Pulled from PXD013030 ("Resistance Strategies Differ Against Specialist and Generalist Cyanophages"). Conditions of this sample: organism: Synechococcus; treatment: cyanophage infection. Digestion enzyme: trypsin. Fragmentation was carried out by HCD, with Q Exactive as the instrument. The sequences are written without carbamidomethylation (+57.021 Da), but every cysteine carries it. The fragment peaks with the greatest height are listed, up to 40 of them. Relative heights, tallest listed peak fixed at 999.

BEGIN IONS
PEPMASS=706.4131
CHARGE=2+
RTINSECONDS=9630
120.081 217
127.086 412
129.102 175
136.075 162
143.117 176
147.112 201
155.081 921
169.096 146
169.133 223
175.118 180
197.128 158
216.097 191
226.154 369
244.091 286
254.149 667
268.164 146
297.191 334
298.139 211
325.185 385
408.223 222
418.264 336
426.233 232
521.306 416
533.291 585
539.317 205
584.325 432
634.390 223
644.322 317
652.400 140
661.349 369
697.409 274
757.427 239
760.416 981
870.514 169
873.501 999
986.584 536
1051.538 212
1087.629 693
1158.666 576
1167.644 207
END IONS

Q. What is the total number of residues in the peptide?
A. The peptide is 14 residues long.

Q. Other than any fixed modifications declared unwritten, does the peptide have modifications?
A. Modified: yes (deamidation on N10).

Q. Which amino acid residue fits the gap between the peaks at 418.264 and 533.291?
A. The residue matching the gap of 115.027 is asparagine (N) with deamidation, residue mass 115.027.

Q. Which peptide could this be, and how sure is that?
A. GPVATLLVQN[+0.9840]GTLK
How sure: 99%

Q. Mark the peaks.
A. 127.086 a2+, 129.102 y1-H2O+, 147.112 y1+, 155.081 b2+, 169.133 int. PV-CO, 197.128 int. PV, 216.097 int. QN[+0.9840]-CO, 226.154 a3+, 244.091 int. QN[+0.9840], 254.149 b3+, 268.164 int. PVA, 297.191 a4+, 325.185 b4+, 408.223 b5-H2O+, 418.264 y4+, 426.233 b5+, 521.306 b6-H2O+, 533.291 y5+, 539.317 b6+, 634.390 b7-H2O+, 644.322 y6-NH3+, 652.400 b7+, 661.349 y6+, 697.409 p-H2O++, 760.416 y7+, 873.501 y8+, 986.584 y9+, 1087.629 y10+, 1158.666 y11+

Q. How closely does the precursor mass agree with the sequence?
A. That is an error of +2.4 ppm, since the calculated m/z is 706.4114.